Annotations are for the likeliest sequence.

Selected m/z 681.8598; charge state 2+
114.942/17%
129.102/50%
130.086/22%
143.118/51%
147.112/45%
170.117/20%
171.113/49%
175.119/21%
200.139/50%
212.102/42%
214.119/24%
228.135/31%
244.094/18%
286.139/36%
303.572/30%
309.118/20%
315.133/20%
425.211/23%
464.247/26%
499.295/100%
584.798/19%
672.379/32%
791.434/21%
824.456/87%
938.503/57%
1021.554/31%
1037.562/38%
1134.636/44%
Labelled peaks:
ion	m/z
y1 +R	175.119
y4 +PNL	499.295
y7 +PID	824.456
y8 +N	938.503
y9 +V	1037.562
b2 +NP	212.102
b4 +NV	425.211
b3-NH3	309.118
Likeliest peptide: NPNVNPIDPNLR (confidence 99%)
Mods: none
Calculated mass: 1361.7052 Da
Error: -0.1 ppm
Cleavages seen: 6 of 11
Protein match: Aminopeptidase N (ANPEP, P79098)
Precursor neutral mass: 1361.705 Da
Termini: one end was not made by the enzyme
Order not shown by the fragments: N1-P2, P6-D8, P9-L11

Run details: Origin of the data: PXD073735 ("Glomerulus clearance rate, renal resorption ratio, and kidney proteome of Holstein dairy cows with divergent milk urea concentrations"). Sampled organism(s): Bos taurus. Recorded for this sample: strain: German Holstein; material: kidney cortex and medulla; medium: total mixed ration, 15% crude protein. Proteolysis was carried out with trypsin. Measured on Q Exactive HF.